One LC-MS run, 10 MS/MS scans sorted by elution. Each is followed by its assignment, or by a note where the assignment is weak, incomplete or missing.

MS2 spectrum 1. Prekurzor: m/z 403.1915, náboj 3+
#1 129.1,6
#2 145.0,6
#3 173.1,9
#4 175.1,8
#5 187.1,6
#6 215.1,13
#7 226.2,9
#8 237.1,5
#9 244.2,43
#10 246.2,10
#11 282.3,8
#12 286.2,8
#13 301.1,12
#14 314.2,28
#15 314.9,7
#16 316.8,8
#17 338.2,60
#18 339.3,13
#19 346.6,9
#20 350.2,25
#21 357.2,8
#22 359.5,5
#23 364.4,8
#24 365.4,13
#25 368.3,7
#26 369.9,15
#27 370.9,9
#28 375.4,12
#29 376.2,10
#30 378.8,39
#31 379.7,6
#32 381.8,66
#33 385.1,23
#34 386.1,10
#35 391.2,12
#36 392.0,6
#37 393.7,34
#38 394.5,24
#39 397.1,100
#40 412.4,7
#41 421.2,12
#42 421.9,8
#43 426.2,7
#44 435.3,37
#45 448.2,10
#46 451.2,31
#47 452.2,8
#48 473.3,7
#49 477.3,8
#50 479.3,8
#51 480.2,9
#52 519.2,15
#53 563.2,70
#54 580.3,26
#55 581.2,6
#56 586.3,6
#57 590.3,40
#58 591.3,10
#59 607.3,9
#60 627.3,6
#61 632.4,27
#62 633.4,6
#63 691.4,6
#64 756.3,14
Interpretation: VHQDM[Oxidation]ELYR selected as M+1
Estimated confidence: high, 99%
Other contenders: none
Fragment matches:
* 397.1 = parent-H2O+++
* 338.2 = y2
* 378.8 = b6++
* 435.3 = b7++
* 451.2 = y3
* 314.2 = b5++
* 580.3 = y4
* 369.9 = b6-H2O++ or y8+++
* 756.3 = b6
* 226.2 = y3++
* 480.2 = b4
* 364.4 = y5++
* 175.1 = y1
* 452.2 = y3 13C
* 426.2 = b7-H2O++
* 581.2 = y4 13C
* 627.3 = b5
* 237.1 = b2

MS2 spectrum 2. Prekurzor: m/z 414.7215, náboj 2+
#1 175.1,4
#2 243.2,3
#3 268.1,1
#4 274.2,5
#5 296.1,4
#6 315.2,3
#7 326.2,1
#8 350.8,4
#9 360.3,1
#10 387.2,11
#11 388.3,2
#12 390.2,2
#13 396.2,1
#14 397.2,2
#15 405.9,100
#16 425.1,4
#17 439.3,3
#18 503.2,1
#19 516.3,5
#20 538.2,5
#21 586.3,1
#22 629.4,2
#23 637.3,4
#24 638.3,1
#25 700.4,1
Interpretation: GANFIAVH
Estimated confidence: medium, 75%
Other contenders: none
Fragment matches:
* 405.9 = parent-H2O++
* 350.8 = y6++
* 439.3 = y4
* 243.2 = b3
* 390.2 = b4
* 326.2 = y3

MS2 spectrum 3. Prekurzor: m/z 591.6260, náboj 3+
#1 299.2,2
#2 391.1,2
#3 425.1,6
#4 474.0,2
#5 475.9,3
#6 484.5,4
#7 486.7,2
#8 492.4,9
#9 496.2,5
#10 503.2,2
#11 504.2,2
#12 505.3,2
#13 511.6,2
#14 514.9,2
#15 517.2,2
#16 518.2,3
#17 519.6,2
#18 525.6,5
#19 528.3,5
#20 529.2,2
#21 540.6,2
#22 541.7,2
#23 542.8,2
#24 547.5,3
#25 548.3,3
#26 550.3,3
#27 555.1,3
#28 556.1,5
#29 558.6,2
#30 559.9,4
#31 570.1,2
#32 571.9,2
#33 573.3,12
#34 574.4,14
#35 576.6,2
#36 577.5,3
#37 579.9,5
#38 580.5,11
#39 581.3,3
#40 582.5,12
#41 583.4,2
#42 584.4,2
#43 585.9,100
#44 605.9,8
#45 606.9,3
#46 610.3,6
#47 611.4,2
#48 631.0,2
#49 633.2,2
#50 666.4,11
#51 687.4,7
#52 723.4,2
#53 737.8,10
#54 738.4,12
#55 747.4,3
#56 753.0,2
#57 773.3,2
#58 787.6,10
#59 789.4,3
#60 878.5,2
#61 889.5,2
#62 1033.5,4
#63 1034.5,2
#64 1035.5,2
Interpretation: QAVTM[Dioxidation]DKPFLNAYSR
Estimated confidence: fairly high, 90%
Other contenders: none
Fragment matches:
* 585.9 = parent-H2O+++
* 582.5 = b10++
* 573.3 = b10-H2O++
* 787.6 = y13++
* 737.8 = y12++
* 492.4 = y12+++
* 605.9 = y10++
* 687.4 = y11++
* 425.1 = y3
* 610.3 = y5
* 496.2 = y4
* 484.5 = y8++
* 611.4 = y5 13C
* 723.4 = y6

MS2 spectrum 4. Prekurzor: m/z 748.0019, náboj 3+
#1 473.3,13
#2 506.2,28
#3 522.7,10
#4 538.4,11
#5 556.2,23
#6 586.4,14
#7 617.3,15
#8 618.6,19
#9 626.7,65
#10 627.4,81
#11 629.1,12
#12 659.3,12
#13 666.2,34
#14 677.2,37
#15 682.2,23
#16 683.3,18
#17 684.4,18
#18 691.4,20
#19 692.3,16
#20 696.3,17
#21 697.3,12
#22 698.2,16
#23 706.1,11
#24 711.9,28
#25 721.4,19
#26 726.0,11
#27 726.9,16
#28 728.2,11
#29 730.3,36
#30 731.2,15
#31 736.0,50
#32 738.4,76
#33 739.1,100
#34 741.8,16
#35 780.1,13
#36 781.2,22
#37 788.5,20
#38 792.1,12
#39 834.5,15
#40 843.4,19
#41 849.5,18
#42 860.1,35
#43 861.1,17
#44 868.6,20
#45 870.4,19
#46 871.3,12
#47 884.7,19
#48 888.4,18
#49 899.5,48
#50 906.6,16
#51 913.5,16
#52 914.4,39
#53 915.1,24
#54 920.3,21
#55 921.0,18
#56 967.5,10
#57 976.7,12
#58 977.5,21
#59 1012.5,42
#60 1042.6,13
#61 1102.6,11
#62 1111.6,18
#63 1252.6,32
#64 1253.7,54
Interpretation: VTLELSGC[Carbamidomethyl]PIDADGFC[Carbamidomethyl]PM[Oxidation]DK selected as M+1
Estimated confidence: fairly high, 85%
Other contenders: none
Fragment matches:
* 677.2 = b13-H2O++
* 860.1 = b8
* 666.2 = y5
* 506.2 = y4
* 682.2 = b7-H2O or y12-H2O++
* 556.2 = b5
* 788.5 = b15++
* 868.6 = b16++
* 691.4 = y12++
* 843.4 = y15++
* 870.4 = y7
* 861.1 = b8 13C
* 741.8 = parent-H2O+++
* 586.4 = y10++
* 871.3 = y7 13C

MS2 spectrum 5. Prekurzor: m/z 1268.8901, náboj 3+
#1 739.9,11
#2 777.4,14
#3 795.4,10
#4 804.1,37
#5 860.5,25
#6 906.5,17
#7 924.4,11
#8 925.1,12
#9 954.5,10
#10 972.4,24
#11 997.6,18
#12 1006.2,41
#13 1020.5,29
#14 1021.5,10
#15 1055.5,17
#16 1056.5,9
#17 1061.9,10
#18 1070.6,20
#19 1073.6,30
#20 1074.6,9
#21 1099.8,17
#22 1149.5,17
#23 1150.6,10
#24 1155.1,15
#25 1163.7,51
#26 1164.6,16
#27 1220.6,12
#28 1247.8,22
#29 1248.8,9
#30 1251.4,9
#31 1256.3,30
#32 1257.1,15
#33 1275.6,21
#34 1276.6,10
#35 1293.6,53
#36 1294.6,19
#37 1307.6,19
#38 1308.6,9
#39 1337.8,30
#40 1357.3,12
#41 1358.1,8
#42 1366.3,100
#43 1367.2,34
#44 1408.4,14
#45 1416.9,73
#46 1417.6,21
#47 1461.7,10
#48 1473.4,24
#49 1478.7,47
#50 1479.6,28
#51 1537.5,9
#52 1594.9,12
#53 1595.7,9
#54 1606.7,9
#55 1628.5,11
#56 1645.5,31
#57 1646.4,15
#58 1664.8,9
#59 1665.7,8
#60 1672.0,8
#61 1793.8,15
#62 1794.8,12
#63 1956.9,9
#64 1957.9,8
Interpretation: GETQVTDQLTGYGQ[Deamidated]WEYQIQGNSAENENNSWTR
Estimated confidence: fairly high, 85%
Other contenders: none
Fragment matches:
* 1366.3 = y23++
* 1416.9 = y24++
* 1293.6 = b12
* 1163.7 = y19++
* 1478.7 = y13
* 1006.2 = y17++
* 804.1 = y14++
* 1645.5 = y28++
* 1073.6 = b10
* 1020.5 = y8
* 860.5 = y15++
* 972.4 = b9
* 1275.6 = b12-H2O
* 1070.6 = y18++
* 1307.6 = y11
* 1294.6 = b12 13C
* 1149.5 = y9
* 906.5 = y7
* 1055.5 = b10-H2O
* 777.4 = y6
* 1220.6 = y10
* 739.9 = y13++
* 924.4 = y16++
* 954.5 = b9-H2O
* 1461.7 = b14-H2O or y13-NH3
* 1021.5 = y8 13C
* 1150.6 = y9 13C
* 1606.7 = y14
* 1308.6 = y11 13C
* 1074.6 = b10 13C

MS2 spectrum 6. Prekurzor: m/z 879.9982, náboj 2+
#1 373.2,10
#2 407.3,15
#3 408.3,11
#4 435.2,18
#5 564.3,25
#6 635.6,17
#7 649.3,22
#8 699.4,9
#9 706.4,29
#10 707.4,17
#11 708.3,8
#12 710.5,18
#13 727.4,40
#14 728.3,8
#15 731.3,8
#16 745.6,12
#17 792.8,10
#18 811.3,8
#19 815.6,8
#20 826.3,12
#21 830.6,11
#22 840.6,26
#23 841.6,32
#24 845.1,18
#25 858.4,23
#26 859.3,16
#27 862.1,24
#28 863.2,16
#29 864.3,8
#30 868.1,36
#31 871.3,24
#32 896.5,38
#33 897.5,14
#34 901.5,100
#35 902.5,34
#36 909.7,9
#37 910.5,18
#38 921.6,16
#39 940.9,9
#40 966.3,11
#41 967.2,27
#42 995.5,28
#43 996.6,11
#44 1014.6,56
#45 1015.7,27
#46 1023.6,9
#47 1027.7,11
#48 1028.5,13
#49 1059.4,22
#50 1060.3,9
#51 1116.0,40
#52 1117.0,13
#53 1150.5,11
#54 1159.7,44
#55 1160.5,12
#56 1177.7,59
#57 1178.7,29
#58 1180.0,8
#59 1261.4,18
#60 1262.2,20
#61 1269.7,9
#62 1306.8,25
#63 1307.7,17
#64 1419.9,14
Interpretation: EPIIEYLN[Deamidated]SNIVLLK
Estimated confidence: medium, 80%
Other contenders: EPIIEYLNSN[Deamidated]IVLLK (very low, 15%)
Fragment matches under the best match:
* 901.5 = y8
* 1177.7 = y10
* 1014.6 = y9
* 727.4 = b6-H2O
* 902.5 = y8 13C
* 1178.7 = y10 13C
* 1015.7 = y9 13C
* 564.3 = b5-H2O
* 1306.8 = y11
* 858.4 = b7
* 710.5 = y12++
* 435.2 = b4-H2O
* 1307.7 = y11 13C
* 859.3 = b7 13C
* 1419.9 = y12
* 373.2 = y3
* 699.4 = y6
* 1269.7 = b11-H2O
* 815.6 = y14++
* 728.3 = b6-H2O 13C

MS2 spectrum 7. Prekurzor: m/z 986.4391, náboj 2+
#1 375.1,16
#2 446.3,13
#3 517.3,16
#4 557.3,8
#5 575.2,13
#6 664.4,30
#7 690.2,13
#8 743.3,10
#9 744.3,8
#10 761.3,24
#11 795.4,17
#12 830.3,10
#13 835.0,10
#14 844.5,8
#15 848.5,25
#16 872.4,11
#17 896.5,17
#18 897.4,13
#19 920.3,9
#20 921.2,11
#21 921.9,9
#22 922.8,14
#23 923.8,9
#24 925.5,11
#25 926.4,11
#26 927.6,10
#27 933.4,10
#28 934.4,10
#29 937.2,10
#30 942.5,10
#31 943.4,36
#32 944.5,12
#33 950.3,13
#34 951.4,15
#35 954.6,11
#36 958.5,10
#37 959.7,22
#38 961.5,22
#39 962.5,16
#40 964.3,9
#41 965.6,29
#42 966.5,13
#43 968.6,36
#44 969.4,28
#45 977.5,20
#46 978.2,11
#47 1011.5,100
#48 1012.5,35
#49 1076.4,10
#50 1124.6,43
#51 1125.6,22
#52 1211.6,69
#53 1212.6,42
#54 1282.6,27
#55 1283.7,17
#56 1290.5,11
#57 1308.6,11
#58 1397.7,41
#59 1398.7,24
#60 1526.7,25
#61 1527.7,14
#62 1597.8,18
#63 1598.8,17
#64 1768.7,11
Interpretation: C[Carbamidomethyl]DVAEDASIDTMFAELGK
Estimated confidence: high, 99%
Other contenders: none
Fragment matches:
* 1011.5 = y9
* 1211.6 = y11
* 1124.6 = y10
* 1212.6 = y11 13C
* 1397.7 = y13
* 943.4 = b9-H2O
* 1012.5 = y9 13C
* 664.4 = y6
* 1282.6 = y12
* 848.5 = b8
* 1526.7 = b14 or y14
* 761.3 = b7
* 1398.7 = y13 13C
* 961.5 = b9
* 1125.6 = y10 13C
* 977.5 = parent-H2O++
* 1597.8 = y15
* 795.4 = y7
* 896.5 = y8
* 1283.7 = y12 13C
* 1598.8 = y15 13C
* 962.5 = b9 13C
* 375.1 = b3
* 517.3 = y5
* 690.2 = b6
* 446.3 = y4 or b4
* 575.2 = b5
* 897.4 = y8 13C
* 944.5 = b9-H2O 13C
* 1768.7 = b16
* 1290.5 = b12-H2O
* 1308.6 = b12
* 830.3 = b8-H2O
* 933.4 = a9
* 1076.4 = b10
* 743.3 = b7-H2O
* 557.3 = b5-H2O

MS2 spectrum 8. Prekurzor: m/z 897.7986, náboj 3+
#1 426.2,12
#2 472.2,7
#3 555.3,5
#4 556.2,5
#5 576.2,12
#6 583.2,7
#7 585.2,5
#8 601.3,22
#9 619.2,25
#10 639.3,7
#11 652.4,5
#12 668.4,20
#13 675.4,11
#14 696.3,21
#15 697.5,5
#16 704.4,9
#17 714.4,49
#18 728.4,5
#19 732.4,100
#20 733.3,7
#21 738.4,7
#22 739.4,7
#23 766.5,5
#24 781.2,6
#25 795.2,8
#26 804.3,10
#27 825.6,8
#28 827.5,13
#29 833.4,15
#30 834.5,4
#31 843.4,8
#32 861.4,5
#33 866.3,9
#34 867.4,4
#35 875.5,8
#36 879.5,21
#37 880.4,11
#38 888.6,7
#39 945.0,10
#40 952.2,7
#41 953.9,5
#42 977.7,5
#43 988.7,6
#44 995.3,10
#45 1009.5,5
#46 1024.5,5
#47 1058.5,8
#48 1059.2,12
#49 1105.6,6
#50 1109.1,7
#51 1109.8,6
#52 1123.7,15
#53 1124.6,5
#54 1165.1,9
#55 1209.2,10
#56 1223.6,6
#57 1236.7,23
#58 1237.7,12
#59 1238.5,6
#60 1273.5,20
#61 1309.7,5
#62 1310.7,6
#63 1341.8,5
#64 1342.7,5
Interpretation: EVPEAIVGAGTVLNPQQLAEVTEAGAQ
Estimated confidence: fairly high, 90%
Other contenders: none
Fragment matches:
* 619.2 = b13++
* 1236.7 = b13
* 1273.5 = b26++
* 1123.7 = b12
* 576.2 = y6
* 675.4 = y7
* 804.3 = y8
* 1209.2 = b24++
* 843.4 = b17-H2O++
* 875.5 = y9
* 1058.5 = b21++
* 639.3 = b6
* 1109.1 = b22++
* 738.4 = b7
* 1105.6 = b12-H2O
* 1124.6 = b12 13C
* 1024.5 = b11
* 1341.8 = y13
* 1342.7 = y13 13C

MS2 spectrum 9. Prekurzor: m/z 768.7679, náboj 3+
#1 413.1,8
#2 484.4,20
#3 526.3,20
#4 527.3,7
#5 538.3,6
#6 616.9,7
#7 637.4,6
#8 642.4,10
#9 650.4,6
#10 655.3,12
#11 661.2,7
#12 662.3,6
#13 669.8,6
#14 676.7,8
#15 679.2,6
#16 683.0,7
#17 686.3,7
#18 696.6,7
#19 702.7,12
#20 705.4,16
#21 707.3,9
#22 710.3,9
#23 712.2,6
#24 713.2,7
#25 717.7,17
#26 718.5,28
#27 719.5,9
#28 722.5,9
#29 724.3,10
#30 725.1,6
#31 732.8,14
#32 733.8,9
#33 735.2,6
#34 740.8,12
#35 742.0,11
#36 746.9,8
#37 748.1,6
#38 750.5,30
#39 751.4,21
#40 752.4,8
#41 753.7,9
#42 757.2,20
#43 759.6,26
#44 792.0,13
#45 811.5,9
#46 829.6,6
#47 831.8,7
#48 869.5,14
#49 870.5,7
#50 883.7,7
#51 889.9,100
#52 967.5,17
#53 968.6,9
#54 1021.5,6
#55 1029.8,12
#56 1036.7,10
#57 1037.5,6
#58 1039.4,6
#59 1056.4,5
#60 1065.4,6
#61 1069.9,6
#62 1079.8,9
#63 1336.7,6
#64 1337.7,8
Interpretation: LLDALPVFPIEQPEVPEGIVK selected as M+1
Estimated confidence: fairly high, 95%
Other contenders: none
Fragment matches:
* 889.9 = y16++
* 526.3 = b5
* 484.4 = y9++
* 967.5 = y9
* 717.7 = b13++ or y13++
* 869.5 = b8
* 1029.8 = b19++
* 642.4 = y6
* 722.5 = b7
* 968.6 = y9 13C
* 413.1 = b4
* 1337.7 = y12
* 1336.7 = b12

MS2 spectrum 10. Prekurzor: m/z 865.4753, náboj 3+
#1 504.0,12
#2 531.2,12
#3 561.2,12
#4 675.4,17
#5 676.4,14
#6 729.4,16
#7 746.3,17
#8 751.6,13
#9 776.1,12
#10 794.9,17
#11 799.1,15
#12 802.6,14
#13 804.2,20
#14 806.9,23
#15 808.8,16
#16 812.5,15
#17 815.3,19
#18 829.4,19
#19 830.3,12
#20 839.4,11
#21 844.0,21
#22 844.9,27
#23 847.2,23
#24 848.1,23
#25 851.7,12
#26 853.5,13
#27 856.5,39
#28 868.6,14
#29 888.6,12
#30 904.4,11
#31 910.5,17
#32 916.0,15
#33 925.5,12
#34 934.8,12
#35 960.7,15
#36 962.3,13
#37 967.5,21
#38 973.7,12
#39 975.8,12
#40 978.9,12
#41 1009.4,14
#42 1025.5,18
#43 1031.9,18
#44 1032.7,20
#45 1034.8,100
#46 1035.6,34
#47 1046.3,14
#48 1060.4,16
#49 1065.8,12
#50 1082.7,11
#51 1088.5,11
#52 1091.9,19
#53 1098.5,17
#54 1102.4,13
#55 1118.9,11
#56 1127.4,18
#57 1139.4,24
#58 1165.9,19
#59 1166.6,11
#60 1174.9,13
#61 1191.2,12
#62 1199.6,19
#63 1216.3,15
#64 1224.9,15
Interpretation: VVLTIPAPADANSEEVTEILLTAAR selected as M+1
Estimated confidence: low, 60%
Other contenders: none
Fragment matches:
* 1034.8 = y20++
* 1139.4 = b22++
* 804.2 = b16++
* 1174.9 = b23++
* 975.8 = b19++
* 531.2 = y5

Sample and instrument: The sample under study is from Escherichia coli. Recorded for this sample: method: C18 nanoLC, Orbitrap Fusion Lumos, positive mode, DDA CID. The proteins had been digested by trypsin. The data were collected using CID fragmentation. Expect fragment mass errors of up to 0.5 m/z.